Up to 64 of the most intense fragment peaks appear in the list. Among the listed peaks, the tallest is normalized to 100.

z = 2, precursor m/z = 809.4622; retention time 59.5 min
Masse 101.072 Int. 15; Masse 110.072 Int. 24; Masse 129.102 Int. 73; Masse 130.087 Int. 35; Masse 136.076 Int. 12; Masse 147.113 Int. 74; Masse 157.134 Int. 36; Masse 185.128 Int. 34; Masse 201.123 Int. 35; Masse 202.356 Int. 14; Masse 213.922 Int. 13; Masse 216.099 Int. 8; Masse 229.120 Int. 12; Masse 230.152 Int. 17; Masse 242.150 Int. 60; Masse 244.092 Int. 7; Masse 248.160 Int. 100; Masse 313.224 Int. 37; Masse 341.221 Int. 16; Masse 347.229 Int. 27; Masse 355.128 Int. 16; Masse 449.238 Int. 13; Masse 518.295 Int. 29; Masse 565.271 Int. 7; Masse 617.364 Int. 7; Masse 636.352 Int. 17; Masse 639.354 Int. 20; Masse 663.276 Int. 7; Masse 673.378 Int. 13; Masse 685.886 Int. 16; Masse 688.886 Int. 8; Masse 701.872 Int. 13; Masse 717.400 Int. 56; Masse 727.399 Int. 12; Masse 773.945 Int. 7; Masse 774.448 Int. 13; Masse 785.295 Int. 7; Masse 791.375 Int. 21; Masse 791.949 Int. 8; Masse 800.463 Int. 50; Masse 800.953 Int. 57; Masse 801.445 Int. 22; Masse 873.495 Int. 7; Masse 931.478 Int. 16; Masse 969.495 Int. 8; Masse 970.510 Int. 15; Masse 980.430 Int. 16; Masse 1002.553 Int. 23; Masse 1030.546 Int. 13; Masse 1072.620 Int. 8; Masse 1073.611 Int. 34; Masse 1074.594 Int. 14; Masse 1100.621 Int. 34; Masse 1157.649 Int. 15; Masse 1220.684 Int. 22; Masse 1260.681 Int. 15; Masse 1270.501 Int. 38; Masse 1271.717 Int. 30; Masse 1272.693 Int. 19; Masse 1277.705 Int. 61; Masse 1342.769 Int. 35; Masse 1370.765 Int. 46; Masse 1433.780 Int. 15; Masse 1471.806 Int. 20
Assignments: 101.072 is immonium Q, 129.102 is y(1)-H2O, 130.087 is y(1)-NH3, 147.113 is y(1), 157.134 is a(2), 185.128 is b(2), 201.123 is internal VT, 230.152 is y(2)-H2O, 242.150 is b(3), 248.160 is y(2), 313.224 is a(4), 341.221 is b(4), 347.229 is y(3), 518.295 is y(5), 617.364 is y(6), 636.352 is b(13)++, 639.354 is y(12)++, 685.886 is b(14)++, 688.886 is y(13)++, 717.400 is b(8), 727.399 is y(7)-H2O, 773.945 is y(15)++, 774.448 is y(15)++ M+1, 800.463 is prec-H2O++, 800.953 is prec-NH3++, 873.495 is b(9), 1002.553 is y(9), 1073.611 is y(10), 1100.621 is b(11), 1157.649 is b(12), 1220.684 is y(11), 1260.681 is y(12)-NH3, 1277.705 is y(12), 1342.769 is a(14), 1370.765 is b(14), 1433.780 is y(14), 1471.806 is b(15)
Best hit: ALGVGFATRQVGNVTK 0.99
PTMs: none | Theoretical neutral mass: 1616.8998 Da | Error: +6.2 ppm | Protein match: Fatty acid-binding protein, brain (Fabp7, P51880) | Location: 23-38 | Organism: Mus musculus | Measured neutral mass: 1616.910 Da

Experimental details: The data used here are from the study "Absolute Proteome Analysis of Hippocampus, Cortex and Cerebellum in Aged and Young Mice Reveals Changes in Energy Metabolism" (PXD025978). Sample from Mus musculus. For digestion, trypsin was used. Instrument and fragmentation method: Q Exactive HF, HCD.